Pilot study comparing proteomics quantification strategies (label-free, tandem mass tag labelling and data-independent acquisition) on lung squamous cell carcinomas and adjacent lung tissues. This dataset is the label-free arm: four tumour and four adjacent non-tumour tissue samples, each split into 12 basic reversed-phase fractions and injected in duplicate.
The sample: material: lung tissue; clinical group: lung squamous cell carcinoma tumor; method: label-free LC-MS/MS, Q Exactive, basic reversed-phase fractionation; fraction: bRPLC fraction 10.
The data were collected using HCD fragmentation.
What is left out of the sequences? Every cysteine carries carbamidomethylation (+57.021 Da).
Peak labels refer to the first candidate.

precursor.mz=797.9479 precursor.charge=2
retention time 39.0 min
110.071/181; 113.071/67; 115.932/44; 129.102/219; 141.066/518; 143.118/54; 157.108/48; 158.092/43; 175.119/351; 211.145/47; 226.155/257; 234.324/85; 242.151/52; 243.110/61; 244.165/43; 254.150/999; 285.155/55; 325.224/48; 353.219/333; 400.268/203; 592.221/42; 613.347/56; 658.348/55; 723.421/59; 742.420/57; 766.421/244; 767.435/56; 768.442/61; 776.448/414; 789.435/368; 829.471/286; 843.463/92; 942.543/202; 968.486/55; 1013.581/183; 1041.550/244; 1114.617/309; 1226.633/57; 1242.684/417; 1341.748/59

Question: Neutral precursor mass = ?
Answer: 1593.881 Da; that is (m/z − 1.00728) times 2.

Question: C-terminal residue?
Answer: Residue: lysine (K).

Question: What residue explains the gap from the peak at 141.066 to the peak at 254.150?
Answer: Taking the difference yields 113.084, in agreement with leucine or isoleucine (L/I), residue mass 113.084.

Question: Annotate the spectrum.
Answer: y2 (244.165), y3 (400.268), y6 (742.420), y7 (843.463), y8 (942.543), y9 (1013.581), y10 (1114.617), y11 (1242.684), y12 (1341.748), b1 (141.066), b2 (254.150), b3 (353.219), y1-H2O (129.102), a1 (113.071), a2 (226.155), a3 (325.224), precursor-NH3²⁺ (789.435)

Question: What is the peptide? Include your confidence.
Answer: [+43.0058]-PLVQTAVTNIDRPK [99%]

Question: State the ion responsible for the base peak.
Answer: Assignment for m/z 254.150: b2, i.e. the first 2 residues (PL), charge 1+.

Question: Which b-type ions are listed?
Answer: b1, b2 and b3.

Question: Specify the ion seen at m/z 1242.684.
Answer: m/z 1242.684: y11, the last 11 residues (QTAVTNIDRPK), charge 1+.